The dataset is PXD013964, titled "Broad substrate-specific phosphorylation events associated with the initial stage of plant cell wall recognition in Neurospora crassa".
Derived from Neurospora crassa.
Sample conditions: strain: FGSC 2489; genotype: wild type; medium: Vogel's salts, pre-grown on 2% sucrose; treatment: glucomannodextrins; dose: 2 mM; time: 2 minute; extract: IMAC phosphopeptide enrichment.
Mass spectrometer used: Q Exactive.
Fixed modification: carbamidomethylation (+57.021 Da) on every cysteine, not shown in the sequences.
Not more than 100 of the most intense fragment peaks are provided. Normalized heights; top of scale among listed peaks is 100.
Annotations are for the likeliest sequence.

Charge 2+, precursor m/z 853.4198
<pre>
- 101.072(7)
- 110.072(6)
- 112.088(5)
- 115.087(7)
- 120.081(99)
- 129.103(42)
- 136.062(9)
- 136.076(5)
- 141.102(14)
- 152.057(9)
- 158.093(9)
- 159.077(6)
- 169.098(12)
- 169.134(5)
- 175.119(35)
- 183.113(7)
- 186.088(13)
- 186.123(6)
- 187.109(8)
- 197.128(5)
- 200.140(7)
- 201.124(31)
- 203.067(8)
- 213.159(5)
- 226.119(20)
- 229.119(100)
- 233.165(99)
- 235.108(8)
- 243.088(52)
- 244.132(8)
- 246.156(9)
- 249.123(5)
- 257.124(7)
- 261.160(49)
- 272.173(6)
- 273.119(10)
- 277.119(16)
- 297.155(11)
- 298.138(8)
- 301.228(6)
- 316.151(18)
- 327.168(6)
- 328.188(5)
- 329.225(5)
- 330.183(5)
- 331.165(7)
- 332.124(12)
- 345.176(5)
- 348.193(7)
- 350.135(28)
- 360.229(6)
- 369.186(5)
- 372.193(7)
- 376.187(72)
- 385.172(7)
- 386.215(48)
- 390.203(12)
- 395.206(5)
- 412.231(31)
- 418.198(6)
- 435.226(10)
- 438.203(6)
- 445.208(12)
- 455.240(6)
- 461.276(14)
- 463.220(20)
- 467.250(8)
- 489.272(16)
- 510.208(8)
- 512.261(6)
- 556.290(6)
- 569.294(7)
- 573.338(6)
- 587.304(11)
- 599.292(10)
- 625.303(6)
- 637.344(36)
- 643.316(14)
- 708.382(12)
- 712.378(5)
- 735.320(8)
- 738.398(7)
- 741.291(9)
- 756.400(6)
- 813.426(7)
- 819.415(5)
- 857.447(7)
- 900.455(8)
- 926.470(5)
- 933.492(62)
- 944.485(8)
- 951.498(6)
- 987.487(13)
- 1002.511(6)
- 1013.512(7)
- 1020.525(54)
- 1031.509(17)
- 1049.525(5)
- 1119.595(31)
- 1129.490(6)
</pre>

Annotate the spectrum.
101.072 (immonium Q) | 112.088 (immonium R-NH3) | 120.081 (immonium F) | 141.102 (int AP-CO) | 158.093 (y1-NH3) | 169.098 (int AP) | 175.119 (y1) | 187.109 (int VS) | 201.124 (a2) | 213.159 (int IV) | 226.119 (int PQ) | 229.119 (b2) | 233.165 (int FI-CO) | 249.123 (int EF-CO) | 261.160 (int FI) | 277.119 (int EF) | 297.155 (int PQA) | 348.193 (a3) | 360.229 (int FIV) | 372.193 (int EFI-H2O) | 376.187 (b3) | 390.203 (int EFI) | 412.231 (y4-H3PO4) | 461.276 (a4) | 467.250 (y9-H3PO4++) | 489.272 (b4) | 510.208 (y4) | 637.344 (y6-H3PO4) | 708.382 (y7-H3PO4) | 735.320 (y6) | 933.492 (y9-H3PO4) | 1020.525 (y10-H3PO4) | 1119.595 (y11-H3PO4)

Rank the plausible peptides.
VEFIVSPQAPQPAS[+79.9663]R, probability 0.99

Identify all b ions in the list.
b2, b3 and b4.

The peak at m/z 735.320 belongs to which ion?
m/z 735.320 is assigned as y6, that is, the last 6 residues (PQPASR), charge 1+.

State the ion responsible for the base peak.
The peak at m/z 229.119 is the ion b2, which here means the first 2 residues (VE), charge 1+.

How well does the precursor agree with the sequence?
The mass error is +0.8 ppm, as the calculated m/z is 853.4191.